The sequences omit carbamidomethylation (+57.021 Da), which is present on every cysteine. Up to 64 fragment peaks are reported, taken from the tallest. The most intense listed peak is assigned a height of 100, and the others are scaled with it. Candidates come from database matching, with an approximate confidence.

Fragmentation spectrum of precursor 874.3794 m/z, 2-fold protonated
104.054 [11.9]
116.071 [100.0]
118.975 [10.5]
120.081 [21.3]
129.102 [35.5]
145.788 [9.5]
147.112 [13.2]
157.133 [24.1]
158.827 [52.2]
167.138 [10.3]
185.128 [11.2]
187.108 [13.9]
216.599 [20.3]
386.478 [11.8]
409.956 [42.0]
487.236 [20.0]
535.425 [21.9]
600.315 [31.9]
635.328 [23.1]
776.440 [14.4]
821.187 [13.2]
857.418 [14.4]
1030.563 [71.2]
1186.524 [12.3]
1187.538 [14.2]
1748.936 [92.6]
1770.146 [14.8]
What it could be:
1. MVQQLQEDVDMEDAP (0.90)
PTMs: none; Monoisotopic mass: 1746.7441 Da; Precursor mass error: +0.1 ppm; Bond coverage: 6 of 14; Source protein: Probable ribosome biogenesis protein RLP24 (RSL24D1, Q9UHA3); Protein positions: 149-163; Order not shown by the fragments: M1-Q4, Q6-E7, D8-D10, M11-D13
Peak annotations:
104.054 → imm. M
116.071 → y1+
187.108 → y2+
487.236 → b4+
600.315 → b5+
857.418 → b7+
1186.524 → b10+

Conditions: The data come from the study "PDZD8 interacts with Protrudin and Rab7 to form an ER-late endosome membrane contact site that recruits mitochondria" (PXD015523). The sample originates from Homo sapiens. Sample conditions: strain: HCT116; material: cells; treatment: DSP crosslinking; extract: immunoprecipitation, on-bead tryptic digest. For digestion, trypsin was used. The peptides were measured on Q Exactive Plus. Charge deconvolution was applied to those fragments whose charge was readable.